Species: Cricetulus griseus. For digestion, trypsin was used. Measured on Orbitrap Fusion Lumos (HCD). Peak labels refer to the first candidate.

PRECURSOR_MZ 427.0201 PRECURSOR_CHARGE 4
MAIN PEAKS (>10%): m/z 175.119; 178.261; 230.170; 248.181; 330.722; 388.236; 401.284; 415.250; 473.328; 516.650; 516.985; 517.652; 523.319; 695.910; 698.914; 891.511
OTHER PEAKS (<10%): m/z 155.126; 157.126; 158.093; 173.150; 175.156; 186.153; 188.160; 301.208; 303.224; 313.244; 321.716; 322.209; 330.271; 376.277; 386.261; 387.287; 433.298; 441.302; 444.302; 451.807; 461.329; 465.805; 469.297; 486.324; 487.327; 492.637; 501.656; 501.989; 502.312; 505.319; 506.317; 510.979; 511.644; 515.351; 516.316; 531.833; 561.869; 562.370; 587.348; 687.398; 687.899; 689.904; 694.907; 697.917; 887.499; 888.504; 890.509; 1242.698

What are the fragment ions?
intact tag at 230.170, y3^2 at 330.722, b5^2 at 523.319, y1 at 175.119, b3^2 at 401.284, y4^2 at 388.236, b4^2 at 465.805, b2 at 444.302, y1-NH3 at 158.093, y2-NH3 at 515.351, a1 at 303.224, b6^2 at 587.348, y3-NH3^2 at 322.209

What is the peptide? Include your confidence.
(+229.16)-TIK(+229.16)EDQK(+229.16)R (99%)